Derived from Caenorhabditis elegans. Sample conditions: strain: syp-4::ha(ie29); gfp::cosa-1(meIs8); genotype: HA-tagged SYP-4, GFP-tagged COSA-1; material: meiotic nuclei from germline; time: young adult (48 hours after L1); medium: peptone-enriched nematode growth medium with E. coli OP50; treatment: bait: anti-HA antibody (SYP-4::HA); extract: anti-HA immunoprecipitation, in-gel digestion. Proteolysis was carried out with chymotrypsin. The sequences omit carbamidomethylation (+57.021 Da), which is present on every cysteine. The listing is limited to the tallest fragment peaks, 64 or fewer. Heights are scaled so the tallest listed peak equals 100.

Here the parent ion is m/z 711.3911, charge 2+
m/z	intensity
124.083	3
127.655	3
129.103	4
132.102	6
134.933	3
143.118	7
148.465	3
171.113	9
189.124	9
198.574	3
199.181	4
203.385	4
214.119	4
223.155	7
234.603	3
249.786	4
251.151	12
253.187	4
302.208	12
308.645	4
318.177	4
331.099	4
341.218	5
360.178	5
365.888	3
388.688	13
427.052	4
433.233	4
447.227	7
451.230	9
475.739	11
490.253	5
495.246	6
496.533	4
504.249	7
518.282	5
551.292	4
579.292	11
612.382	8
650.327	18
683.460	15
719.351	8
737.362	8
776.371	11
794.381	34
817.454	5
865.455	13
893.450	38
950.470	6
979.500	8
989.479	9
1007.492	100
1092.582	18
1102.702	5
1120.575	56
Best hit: HLAEQASGVGGLIGL (prob. 0.99)
Modified residues: none
Elemental formula: C62H104N18O20
Mass error: +0.2 ppm
Intensity explained: 80%
Taxon: Caenorhabditis elegans
Termini: one end was not made by the enzyme
Stretches of unproven order: H1-L2, A3-E4
Assigned peaks: y1 132.102; y2 189.124; y3 302.208; b2 251.151; b4 451.230; b5 579.292; b6 650.327; b7 737.362; b8 794.381; b9 893.450; b9++ 447.227; b10 950.470; b10++ 475.739; b11 1007.492; b11++ 504.249; b12 1120.575; y2-H2O 171.113; b7-H2O 719.351; b7-H2O++ 360.178; b8-H2O 776.371; b8-H2O++ 388.688; b11-H2O 989.479; b11-H2O++ 495.246; a2 223.155; a5 551.292; a9 865.455; a11 979.500; a12 1092.582; internal GVG 214.119; internal GGLI 341.218